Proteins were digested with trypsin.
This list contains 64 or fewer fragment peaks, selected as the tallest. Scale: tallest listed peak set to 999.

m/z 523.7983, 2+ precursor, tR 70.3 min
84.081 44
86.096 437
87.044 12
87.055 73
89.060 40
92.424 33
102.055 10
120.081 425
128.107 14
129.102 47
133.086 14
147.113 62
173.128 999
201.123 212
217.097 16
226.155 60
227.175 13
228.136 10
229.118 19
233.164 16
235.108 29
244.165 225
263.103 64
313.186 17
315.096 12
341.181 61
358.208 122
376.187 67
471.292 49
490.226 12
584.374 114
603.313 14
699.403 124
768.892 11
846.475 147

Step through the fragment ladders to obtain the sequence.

Given a precursor m/z of 523.7983 and a charge of 2+, the neutral mass equals 1045.582 Da.

y series read C-terminus first; origin at water plus a proton (19.018):
y1 147.113: +128.095 = K
y2 244.165: +97.052 = P
y3 358.208: +114.043 = N
y4 471.292: +113.084 = L/I
y5 584.374: +113.082 = L/I
y6 699.403: +115.029 = D
y7 846.475: +147.072 = F
The whole peptide (MH+) lies 200.11 above the last y ion, matching a gap that may be L/I + S, or T + V (this step gives no order)

Combined: <200.11>FDLLNPK. These steps give only the mass of each gap. Each L may be isoleucine.

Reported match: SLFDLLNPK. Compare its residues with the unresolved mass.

200.11: SL, 200.116 by calculation
Total: 1045.581 Da calculated, 1045.582 Da from the precursor.

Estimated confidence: near certain
Ions assigned:
ion	m/z
imm. K-NH3	84.081
imm. L/I	86.096
imm. N	87.055
imm. F	120.081
y1-H2O	129.102
y1	147.113
a2	173.128
b2	201.123
y2-H2O	226.155
internal LL	227.175
internal LN	228.136
internal DL	229.118
internal FD-CO	235.108
y2	244.165
internal FD	263.103
y3-NH3	341.181
y3	358.208
internal LFD	376.187
y4	471.292
y5	584.374
y6	699.403
y7	846.475